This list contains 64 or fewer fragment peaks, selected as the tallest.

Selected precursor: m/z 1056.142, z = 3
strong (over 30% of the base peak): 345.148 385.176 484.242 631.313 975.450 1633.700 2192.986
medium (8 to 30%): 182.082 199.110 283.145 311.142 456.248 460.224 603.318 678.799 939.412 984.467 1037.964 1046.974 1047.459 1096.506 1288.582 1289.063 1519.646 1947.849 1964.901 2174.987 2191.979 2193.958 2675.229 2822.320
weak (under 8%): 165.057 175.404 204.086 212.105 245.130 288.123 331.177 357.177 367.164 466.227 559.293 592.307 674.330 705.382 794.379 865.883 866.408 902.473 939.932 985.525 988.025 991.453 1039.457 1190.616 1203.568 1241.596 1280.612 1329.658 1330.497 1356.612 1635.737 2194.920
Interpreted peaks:
- 182.08: y1
- 199.11: internal PT
- 212.11: internal NP
- 245.13: internal PF
- 283.15: internal FY-28
- 288.12: internal TGE
- 311.14: internal FY
- 345.15: y2
- 385.18: internal PTGE
- 460.22: internal PFSQ
- 484.24: internal PTGEV
- 559.29: internal PFSQV
- 592.31: b5
- 631.31: internal PTGEVF
- 678.80: b11^2+
- 705.38: b6
- 865.88: b14^2+
- 939.41: b15^2+
- 975.45: y8
- 1037.96: b17-18^2+
- 1046.97: b17^2+
- 1096.51: b18^2+
- 1288.58: b22^2+
- 1356.61: b11
- 1519.65: b12
- 1633.70: b13
- 1947.85: b16-17
- 2174.99: b18-17
- 2191.98: b18
- 2675.23: b23
- 2822.32: b24
Best hit: IHHGFLYDEEDYNPFSQVPTGEVFYY
Estimated confidence: 0.99
Mods: none | Share of listed intensity explained: 67% | Bond coverage: 13 of 25 | Species: Homo sapiens | Precursor neutral mass: 3165.404 Da | Termini: one end was not made by the enzyme | Order not shown by the fragments: I1-F5, Y7-D11, S16-Q17, P19-E22

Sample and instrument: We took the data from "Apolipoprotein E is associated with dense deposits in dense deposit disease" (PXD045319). The sample is from Homo sapiens. The study compares the glomerular proteome of two forms of C3 glomerulopathy, dense deposit disease and C3 glomerulonephritis, to explain why deposits appear dense only in dense deposit disease. Glomeruli were laser-microdissected from kidney biopsies of patient cases and controls and analysed by label-free LC-MS/MS. The peptides come from proteins digested with trypsin.